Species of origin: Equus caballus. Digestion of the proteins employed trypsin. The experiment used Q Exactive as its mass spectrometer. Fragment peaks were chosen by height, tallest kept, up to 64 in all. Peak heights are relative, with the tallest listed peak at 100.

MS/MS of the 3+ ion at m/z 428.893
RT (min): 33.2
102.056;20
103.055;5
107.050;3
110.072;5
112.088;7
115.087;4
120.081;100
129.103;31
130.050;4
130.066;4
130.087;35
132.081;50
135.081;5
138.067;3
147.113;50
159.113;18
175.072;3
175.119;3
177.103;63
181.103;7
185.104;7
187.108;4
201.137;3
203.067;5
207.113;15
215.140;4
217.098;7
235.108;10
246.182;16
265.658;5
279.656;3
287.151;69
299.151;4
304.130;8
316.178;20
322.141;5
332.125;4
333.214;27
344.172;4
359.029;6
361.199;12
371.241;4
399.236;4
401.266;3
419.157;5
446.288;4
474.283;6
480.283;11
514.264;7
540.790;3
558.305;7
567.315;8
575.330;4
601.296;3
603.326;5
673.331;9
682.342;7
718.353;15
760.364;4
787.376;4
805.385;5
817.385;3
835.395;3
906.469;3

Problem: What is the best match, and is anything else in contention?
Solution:
- [Carbamidomethyl]-FRIEDSFSVK | fairly confident, 85%

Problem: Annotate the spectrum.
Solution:
| m/z | ion |
|---|---|
| 102.056 | E immonium |
| 112.088 | R-17 immonium |
| 120.081 | F immonium |
| 129.103 | y(1)-18 |
| 130.087 | y(1)-17 |
| 147.113 | y(1) |
| 159.113 | int(SV-28) |
| 175.072 | int(DS-28) |
| 177.103 | a(1) |
| 181.103 | b(2)^2 |
| 187.108 | int(SV) |
| 203.067 | int(DS) |
| 207.113 | int(SF-28) |
| 217.098 | int(SF-18) |
| 235.108 | int(SF) |
| 246.182 | y(2) |
| 304.130 | int(SFS-18) |
| 322.141 | int(SFS) |
| 333.214 | y(3) |
| 344.172 | b(2)-17 |
| 361.199 | b(2) |
| 399.236 | int(RIE) |
| 446.288 | a(3) |
| 474.283 | b(3) |
| 480.283 | y(4) |
| 514.264 | int(RIED) |
| 540.790 | y(9)^2 |
| 567.315 | y(5) |
| 575.330 | a(4) |
| 603.326 | b(4) |
| 682.342 | y(6) |
| 718.353 | b(5) |
| 787.376 | b(6)-18 |
| 805.385 | b(6) |

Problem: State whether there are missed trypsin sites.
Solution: 1 missed: after R2.

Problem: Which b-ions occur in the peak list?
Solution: b2, b3, b4, b5 and b6.

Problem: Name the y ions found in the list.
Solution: y1, y2, y3, y4, y5, y6 and y9.